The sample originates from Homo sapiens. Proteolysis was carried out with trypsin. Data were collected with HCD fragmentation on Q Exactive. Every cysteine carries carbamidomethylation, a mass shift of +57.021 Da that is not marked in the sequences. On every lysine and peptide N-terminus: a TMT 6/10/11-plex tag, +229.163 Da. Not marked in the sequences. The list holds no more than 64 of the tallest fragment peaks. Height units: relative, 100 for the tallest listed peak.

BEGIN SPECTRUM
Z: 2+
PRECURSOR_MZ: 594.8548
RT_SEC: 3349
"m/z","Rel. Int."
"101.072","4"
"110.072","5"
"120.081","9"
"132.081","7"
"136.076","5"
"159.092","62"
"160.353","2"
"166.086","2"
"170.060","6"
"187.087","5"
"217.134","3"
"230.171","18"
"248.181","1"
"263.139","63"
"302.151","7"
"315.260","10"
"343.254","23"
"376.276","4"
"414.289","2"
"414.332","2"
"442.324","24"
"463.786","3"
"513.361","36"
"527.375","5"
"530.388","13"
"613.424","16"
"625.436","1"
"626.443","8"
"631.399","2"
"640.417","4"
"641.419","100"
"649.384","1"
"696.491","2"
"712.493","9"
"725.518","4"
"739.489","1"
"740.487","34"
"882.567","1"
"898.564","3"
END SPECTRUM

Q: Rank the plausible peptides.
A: IVAQVWPF [secure, 99%]

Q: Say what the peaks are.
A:
641.42	b4
263.14	y2
159.09	Imm-W
513.36	b3
740.49	b5
442.32	b2
343.25	b1
230.17	cleaved tag
613.42	a4
315.26	a1
712.49	a5
120.08	Imm-F
101.07	Imm-Q
414.33	a2
166.09	y1